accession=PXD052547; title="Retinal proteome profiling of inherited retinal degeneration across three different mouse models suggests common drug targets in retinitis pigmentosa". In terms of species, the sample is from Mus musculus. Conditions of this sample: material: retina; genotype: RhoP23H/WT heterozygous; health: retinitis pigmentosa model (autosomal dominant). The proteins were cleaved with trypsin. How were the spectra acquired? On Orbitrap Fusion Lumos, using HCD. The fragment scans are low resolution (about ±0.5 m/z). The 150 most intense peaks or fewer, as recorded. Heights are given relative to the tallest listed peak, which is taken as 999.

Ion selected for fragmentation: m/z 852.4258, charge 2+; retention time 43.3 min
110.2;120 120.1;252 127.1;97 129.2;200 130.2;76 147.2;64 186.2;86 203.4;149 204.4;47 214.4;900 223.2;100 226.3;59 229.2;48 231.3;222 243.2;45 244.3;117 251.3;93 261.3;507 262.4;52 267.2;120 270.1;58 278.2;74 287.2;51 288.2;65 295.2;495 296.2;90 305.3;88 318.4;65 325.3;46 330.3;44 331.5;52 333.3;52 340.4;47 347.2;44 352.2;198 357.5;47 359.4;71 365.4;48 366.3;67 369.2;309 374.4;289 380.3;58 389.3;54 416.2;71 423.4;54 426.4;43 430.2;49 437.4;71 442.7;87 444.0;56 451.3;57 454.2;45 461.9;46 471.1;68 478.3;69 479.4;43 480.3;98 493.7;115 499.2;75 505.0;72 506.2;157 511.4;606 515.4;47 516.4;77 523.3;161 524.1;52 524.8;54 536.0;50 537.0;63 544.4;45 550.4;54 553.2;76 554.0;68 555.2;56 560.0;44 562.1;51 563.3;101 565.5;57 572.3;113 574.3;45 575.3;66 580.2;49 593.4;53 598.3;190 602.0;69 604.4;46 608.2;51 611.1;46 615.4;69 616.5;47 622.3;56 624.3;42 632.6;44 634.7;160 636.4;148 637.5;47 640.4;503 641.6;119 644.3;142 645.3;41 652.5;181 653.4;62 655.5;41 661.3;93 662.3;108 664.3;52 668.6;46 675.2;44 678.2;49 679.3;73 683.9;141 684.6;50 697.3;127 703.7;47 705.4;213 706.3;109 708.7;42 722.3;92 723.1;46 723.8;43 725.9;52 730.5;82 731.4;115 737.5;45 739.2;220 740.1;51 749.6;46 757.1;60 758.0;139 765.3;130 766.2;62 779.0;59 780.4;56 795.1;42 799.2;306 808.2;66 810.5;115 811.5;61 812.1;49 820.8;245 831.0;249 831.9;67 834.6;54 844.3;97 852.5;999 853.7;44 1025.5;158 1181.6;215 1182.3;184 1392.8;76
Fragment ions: 110.2: imm. H | 129.2: y1-18 | 147.2: y1 | 243.2: y2-18 | 244.3: y2-17 | 261.3: y2 | 267.2: a2 | 295.2: b2 | 352.2: b3 | 374.4: y3 | 506.2: b4-17 | 511.4: y4 | 523.3: b4 | 524.1: b4 iso1 | 563.3: b5-17 | 580.2: b5 | 640.4: y5 | 661.3: b6-18 | 662.3: b6-17 | 679.3: b6 | 705.4: y13(2+) | 722.3: y6-17 or b13(2+) | 739.2: y6 | 740.1: y6 iso1 | 810.5: y7 | 811.5: y7 iso1 | 1025.5: y9 | 1181.6: y11 | 1392.8: y13-17
Peptide matches:
1. FM[+15.9949]GK[+43.0058]GVSQAVEHINK [90%]
Modified residues: oxidation on M2 and carbamylation on K4
Molecular formula: C73H118N22O23S
Mass error: -5.3 ppm
Bond coverage: 12 of 14
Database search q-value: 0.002